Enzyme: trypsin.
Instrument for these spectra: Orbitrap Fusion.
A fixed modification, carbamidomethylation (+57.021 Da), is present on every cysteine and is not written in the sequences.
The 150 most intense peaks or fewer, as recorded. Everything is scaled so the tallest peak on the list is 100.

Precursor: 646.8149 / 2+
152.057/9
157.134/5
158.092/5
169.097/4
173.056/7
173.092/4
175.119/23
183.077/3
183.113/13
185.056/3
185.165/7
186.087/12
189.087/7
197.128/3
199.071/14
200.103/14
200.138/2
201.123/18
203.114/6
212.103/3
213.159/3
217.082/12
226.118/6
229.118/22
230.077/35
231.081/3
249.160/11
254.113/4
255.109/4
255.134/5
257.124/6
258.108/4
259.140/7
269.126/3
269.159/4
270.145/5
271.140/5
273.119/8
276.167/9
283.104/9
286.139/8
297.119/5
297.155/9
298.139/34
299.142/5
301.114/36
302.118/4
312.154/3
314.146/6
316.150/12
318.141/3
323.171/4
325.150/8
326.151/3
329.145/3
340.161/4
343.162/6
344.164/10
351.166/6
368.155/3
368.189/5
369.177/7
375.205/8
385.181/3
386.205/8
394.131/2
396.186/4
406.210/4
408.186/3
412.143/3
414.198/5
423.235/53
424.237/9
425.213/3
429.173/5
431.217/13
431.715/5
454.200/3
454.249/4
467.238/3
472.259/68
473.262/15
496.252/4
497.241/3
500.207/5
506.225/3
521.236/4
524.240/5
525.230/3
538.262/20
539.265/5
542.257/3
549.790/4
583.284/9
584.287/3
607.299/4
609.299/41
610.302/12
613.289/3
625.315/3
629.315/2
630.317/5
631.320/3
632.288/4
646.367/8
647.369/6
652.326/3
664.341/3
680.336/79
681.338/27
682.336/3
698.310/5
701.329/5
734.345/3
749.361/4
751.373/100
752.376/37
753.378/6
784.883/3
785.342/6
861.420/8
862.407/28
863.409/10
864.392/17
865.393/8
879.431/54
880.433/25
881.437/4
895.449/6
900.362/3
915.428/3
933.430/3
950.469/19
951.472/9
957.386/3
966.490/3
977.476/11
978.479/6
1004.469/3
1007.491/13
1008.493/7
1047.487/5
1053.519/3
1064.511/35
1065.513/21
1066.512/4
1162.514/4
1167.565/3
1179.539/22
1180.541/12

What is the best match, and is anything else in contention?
{"LDGGAQAAADFTR": "99%"}

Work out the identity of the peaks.
y1-NH3: 158.092
internal DG: 173.056
y1: 175.119
internal GGA: 186.087
internal AQ: 200.103
a2: 201.123
b2: 229.118
internal DGG: 230.077
internal DGG M+1: 231.081
internal GAQ: 257.124
internal AAD: 258.108
y2-NH3: 259.140
internal AQA: 271.140
y2: 276.167
b3: 286.139
internal DGGA: 301.114
internal DGGA M+1: 302.118
internal GGAQ: 314.146
b4-H2O: 325.150
b4-H2O M+1: 326.151
internal AAAD: 329.145
b4: 343.162
a5: 386.205
b5-H2O: 396.186
y3-NH3: 406.210
b5: 414.198
y3: 423.235
y3 M+1: 424.237
y8-H2O++: 431.217
y8-H2O++ M+1: 431.715
y4-NH3: 521.236
b6-NH3: 525.230
y4: 538.262
y4 M+1: 539.265
b6: 542.257
y5: 609.299
y5 M+1: 610.302
b7: 613.289
y6: 680.336
y6 M+1: 681.338
y6 M+2: 682.336
y7-NH3: 734.345
y7: 751.373
y7 M+1: 752.376
y7 M+2: 753.378
y8-H2O: 861.420
y8-NH3: 862.407
y8-NH3 M+1: 863.409
y8: 879.431
y8 M+1: 880.433
y8 M+2: 881.437
y9: 950.469
y9 M+1: 951.472
y10: 1007.491
y10 M+1: 1008.493
y11-NH3: 1047.487
y11: 1064.511
y11 M+1: 1065.513
y11 M+2: 1066.512
y12-NH3: 1162.514
y12: 1179.539
y12 M+1: 1180.541
Looks chimeric with: MVHVSAIGADGDSDSAYSR, charge 3, m/z 646.63; its peaks: y3 425.213, y4 496.252, y5 583.284, b6 625.315, y6 698.310, y7 785.342, y9 957.386